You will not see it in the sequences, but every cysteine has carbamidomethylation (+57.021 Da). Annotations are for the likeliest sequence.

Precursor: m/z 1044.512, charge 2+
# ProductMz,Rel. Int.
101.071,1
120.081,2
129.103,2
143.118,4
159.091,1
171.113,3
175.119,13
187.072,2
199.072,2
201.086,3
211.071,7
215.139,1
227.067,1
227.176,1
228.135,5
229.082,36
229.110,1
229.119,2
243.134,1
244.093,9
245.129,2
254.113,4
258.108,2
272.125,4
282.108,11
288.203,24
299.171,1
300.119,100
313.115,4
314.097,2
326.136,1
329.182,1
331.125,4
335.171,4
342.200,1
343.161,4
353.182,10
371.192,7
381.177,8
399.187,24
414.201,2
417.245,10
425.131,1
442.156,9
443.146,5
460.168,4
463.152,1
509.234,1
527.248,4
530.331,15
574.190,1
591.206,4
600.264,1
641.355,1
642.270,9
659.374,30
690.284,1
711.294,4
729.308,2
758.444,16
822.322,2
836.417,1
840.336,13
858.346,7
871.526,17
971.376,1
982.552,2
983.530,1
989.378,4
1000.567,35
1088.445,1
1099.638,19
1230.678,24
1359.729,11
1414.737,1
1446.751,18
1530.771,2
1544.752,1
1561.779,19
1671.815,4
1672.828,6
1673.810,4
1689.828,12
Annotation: 175.119 = y(1) | 288.203 = y(2) | 417.245 = y(3) | 530.331 = y(4) | 659.374 = y(5) | 758.444 = y(6) | 871.526 = y(7) | 1000.567 = y(8) | 1099.638 = y(9) | 1230.678 = y(10) | 1359.729 = y(11) | 1446.751 = y(12) | 1561.779 = y(13) | 1689.828 = y(14) | 229.082 = b(2) | 300.119 = b(3) | 399.187 = b(4) | 527.248 = b(5) | 642.270 = b(6) | 729.308 = b(7) | 858.346 = b(8) | 989.378 = b(9) | 641.355 = y(5)-H2O | 982.552 = y(8)-H2O | 1544.752 = y(13)-NH3 | 1671.815 = y(14)-H2O | 836.417 = y(14)-H2O++ | 211.071 = b(2)-H2O | 282.108 = b(3)-H2O | 381.177 = b(4)-H2O | 509.234 = b(5)-H2O | 711.294 = b(7)-H2O | 840.336 = b(8)-H2O | 971.376 = b(9)-H2O | 201.086 = a(2) | 272.125 = a(3) | 371.192 = a(4) | 143.118 = AV-CO internal | 171.113 = AV internal | 187.072 = DA internal | 215.139 = EL-CO internal | 228.135 = VQ internal | 229.119 = VE internal | 243.134 = EL internal | 244.093 = QD internal | 299.171 = AVQ internal | 313.115 = QDS-H2O internal | 331.125 = QDS internal | 342.200 = VEL internal | 343.161 = VQD internal | 414.201 = DAVQ internal | 460.168 = QDSE internal | 463.152 = DSEM internal | 101.071 = immonium Q | 1672.828 = y(14)-H2O M+1
Peptide call: (ac)-ADAVQDSEMVELVELEIR
Conf.: 0.75
Lower-ranked matches: something else, probability 0.25
Measured neutral mass: 2087.009 Da

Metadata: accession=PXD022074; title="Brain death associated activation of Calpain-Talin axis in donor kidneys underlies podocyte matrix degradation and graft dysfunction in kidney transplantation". Biological source: Homo sapiens. Experimental condition: run type: fraction series; material: kidney cortex biopsy, pooled; fraction: gel slice 14. For digestion, trypsin was used. The instrument in this experiment was Q Exactive HF.